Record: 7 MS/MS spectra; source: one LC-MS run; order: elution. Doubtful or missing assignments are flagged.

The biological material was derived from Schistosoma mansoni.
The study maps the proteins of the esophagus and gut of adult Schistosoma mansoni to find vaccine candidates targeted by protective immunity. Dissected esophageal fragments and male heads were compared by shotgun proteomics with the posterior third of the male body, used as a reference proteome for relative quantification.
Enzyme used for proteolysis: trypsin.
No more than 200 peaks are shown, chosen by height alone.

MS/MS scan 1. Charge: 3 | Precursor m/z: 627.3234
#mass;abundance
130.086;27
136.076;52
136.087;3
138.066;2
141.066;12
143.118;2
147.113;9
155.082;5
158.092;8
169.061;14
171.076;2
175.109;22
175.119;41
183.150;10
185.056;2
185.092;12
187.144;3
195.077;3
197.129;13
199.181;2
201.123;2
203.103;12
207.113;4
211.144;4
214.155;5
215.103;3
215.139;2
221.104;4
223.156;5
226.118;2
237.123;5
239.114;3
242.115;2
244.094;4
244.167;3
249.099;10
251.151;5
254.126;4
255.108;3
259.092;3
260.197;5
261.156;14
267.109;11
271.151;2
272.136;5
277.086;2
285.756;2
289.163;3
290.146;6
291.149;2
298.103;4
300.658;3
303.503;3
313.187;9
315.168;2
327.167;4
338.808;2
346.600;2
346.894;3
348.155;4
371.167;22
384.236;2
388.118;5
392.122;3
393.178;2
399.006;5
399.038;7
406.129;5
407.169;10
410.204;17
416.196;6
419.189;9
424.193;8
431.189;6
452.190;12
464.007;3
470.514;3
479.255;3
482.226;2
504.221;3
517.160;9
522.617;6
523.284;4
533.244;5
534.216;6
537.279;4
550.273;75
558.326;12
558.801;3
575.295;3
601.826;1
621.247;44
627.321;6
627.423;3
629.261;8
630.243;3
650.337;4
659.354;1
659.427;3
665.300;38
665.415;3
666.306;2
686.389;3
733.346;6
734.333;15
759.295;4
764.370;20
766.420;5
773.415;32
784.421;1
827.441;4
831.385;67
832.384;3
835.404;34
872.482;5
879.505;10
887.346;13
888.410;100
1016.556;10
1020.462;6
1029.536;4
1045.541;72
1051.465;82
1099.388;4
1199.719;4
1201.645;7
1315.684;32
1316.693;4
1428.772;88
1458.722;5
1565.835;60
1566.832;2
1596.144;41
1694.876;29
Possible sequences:
  ANEHLNRPLAVDNFNR	almost certain, 99%
Assigned peaks:
158.09  a2
169.06  b2-NH3
175.12  y1
271.15  y2-H2O
272.14  y2-NH3
289.16  y2
298.10  b3-NH3
384.24  LNR internal
424.19  a4
452.19  b4
522.62  y13³⁺
523.28  b9²⁺
533.24  y4-NH3
550.27  y4
558.80  b10²⁺
627.32  precursor³⁺
665.30  y5
666.31  y5 isotope
764.37  y6
1201.65  y10
1315.68  y11
1316.69  y11 isotope
1428.77  y12
1565.84  y13
1566.83  y13 isotope
1694.88  y14

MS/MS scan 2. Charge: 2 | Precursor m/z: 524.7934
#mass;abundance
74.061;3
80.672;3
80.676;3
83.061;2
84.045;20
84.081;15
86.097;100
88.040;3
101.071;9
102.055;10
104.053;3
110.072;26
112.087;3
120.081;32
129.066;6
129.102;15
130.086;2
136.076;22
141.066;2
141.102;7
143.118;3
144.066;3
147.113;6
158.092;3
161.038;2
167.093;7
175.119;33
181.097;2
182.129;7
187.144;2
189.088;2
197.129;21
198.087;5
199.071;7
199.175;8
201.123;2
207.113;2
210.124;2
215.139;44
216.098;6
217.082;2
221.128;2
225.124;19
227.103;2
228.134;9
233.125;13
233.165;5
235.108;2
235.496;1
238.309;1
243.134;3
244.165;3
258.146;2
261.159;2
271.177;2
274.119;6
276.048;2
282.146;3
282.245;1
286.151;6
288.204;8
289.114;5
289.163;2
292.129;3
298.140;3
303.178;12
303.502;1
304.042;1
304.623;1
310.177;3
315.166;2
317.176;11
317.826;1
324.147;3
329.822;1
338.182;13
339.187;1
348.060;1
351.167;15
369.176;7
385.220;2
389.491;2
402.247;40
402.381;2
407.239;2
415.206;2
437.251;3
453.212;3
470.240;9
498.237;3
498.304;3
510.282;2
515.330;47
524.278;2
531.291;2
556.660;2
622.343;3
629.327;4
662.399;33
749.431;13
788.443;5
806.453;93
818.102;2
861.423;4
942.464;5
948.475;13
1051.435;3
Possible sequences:
  ELGSFIVQR	almost certain, 99%
Assigned peaks:
84.05  E-H2O immonium
86.10  L/I immonium
101.07  Q immonium
102.06  a1
112.09  R-NH3 immonium
120.08  F immonium
158.09  y1-NH3
175.12  y1
207.11  SF-CO internal
215.14  a2
225.12  b2-H2O
228.13  VQ internal
233.17  FI-CO internal
235.11  SF internal
243.13  b2
258.15  LGS internal
261.16  FI internal
274.12  GSF-H2O internal
282.15  b3-H2O
286.15  y2-NH3
292.13  GSF internal
303.18  y2
369.18  b4-H2O
385.22  y3-NH3
402.25  y3
498.30  y4-NH3
515.33  y4
629.33  b6-H2O
662.40  y5
749.43  y6
788.44  y7-H2O
806.45  y7

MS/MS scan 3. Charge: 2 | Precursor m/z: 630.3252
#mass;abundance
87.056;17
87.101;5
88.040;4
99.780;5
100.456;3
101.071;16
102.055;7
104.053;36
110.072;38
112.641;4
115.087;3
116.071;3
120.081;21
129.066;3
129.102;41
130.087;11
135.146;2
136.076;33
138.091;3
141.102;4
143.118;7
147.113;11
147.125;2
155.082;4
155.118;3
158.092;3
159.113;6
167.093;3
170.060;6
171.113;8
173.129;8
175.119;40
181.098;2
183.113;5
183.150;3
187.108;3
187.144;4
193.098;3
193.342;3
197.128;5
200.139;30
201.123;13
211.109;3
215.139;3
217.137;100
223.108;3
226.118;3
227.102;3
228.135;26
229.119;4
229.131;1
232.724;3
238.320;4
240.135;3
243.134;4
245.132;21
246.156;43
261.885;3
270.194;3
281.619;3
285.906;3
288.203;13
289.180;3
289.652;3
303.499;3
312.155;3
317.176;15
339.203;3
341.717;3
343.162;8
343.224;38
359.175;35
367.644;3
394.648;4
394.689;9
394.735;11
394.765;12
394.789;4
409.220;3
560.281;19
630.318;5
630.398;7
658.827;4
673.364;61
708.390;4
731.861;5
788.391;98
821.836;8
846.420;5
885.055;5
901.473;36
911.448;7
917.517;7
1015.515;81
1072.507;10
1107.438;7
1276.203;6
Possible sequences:
  MINIDIQADAR	almost certain, 99%
Assigned peaks:
87.06  N immonium
88.04  D immonium
101.07  Q immonium
104.05  M immonium
158.09  y1-NH3
175.12  y1
200.14  IN-CO internal
201.12  ID-CO internal
217.14  a2
228.14  IN internal
229.12  ID internal
229.13  y2-NH3
245.13  b2
246.16  y2
343.16  NID internal
359.18  b3
560.28  y5
673.36  y6
788.39  y7
901.47  y8
1015.52  y9

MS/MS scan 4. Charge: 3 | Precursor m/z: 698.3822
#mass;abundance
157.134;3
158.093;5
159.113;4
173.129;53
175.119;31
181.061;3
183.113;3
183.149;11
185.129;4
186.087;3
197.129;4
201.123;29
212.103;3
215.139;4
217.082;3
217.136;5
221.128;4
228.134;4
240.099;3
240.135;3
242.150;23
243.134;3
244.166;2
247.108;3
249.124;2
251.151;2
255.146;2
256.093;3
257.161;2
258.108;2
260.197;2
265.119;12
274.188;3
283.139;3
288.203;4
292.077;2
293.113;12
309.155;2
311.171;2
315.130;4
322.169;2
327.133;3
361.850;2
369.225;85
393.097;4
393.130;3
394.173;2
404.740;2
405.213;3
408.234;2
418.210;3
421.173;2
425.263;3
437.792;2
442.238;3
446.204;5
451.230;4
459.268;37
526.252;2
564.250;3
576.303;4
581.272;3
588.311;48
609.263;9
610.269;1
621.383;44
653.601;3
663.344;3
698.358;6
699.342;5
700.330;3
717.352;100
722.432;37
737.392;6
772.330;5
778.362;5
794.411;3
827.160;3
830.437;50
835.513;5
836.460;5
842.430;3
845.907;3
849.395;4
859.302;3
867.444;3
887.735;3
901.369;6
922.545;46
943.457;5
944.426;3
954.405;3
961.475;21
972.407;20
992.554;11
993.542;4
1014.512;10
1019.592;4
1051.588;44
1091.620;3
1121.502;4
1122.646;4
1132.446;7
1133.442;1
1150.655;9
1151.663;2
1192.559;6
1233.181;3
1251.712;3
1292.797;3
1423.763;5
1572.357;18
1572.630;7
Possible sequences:
  TVLQLDGDTVESITPVHLR	almost certain, 99%
Assigned peaks:
158.09  y1-NH3
173.13  a2
175.12  y1
183.11  b2-H2O
201.12  b2
288.20  y2
408.23  y3-NH3
425.26  y3
621.38  y5
722.43  y6
835.51  y7
842.43  b8
922.55  y8
1051.59  y9
1150.66  y10
1151.66  y10 isotope
1251.71  y11
1423.76  y13
Likely also present: GPGAYYYEAC[Carbamidomethyl]MLEEGQVR/3 at m/z 698.31, with b3 212.10, y2 274.19, b4 283.14, b5 446.20, y4 459.27, y5 588.31, b6 609.26, y6 717.35, b7 772.33, y7 830.44, b8 901.37, y8 961.48, b9 972.41, y9 1121.50, b10 1132.45

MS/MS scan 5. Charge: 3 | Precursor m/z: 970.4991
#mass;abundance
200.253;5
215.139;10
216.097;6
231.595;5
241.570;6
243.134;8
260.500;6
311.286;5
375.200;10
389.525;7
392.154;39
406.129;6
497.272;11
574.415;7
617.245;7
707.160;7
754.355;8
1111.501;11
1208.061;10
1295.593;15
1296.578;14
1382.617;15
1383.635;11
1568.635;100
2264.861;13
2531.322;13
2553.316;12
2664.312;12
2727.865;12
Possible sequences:
  SVITNILSDKLETISPSDELTFMNNK	about even, 60%
Assigned peaks:
375.20  y3
497.27  b5-H2O
754.36  y6
1111.50  y9
1295.59  y11
1382.62  y12

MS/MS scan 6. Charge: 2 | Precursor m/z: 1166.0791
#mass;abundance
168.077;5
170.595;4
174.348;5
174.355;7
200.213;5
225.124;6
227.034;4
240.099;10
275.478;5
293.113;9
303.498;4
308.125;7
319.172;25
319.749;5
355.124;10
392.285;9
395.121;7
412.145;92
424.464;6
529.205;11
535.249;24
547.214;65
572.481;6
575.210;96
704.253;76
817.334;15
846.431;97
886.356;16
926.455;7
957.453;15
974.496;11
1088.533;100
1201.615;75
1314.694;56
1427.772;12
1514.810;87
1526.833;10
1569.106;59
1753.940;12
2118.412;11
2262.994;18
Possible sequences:
  [Gln->pyro-Glu]-QQDGYEISLLINQPTITDSGR	almost certain, 99%
Assigned peaks:
240.10  b2
293.11  YE internal
319.17  y3
355.12  b3
395.12  b4-NH3
412.15  b4
535.25  y5
547.21  a5
575.21  b5
704.25  b6
817.33  b7
846.43  y8
886.36  b8-H2O
957.45  y9-NH3
974.50  y9
1088.53  y10
1201.62  y11
1314.69  y12
1427.77  y13
1514.81  y14

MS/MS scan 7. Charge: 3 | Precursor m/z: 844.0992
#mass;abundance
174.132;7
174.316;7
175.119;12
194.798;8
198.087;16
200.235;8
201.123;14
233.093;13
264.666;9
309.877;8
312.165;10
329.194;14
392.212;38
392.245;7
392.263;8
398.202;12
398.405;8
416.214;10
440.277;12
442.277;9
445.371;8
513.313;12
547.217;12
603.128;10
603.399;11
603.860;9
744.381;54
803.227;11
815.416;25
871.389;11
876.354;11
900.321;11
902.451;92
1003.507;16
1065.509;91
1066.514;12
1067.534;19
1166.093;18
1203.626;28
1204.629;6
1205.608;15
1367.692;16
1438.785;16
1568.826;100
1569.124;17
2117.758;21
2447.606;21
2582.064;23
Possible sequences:
  SLNTIEFLREYVYSAAC[Carbamidomethyl]AIGPR	almost certain, 99%
Assigned peaks:
175.12  y1
201.12  b2
312.17  y3-NH3
329.19  y3
398.20  b4-H2O
416.21  b4
442.28  y4
513.31  y5
744.38  y7
815.42  y8
902.45  y9
1065.51  y10
1066.51  y10 isotope
1203.63  b10
1204.63  b10 isotope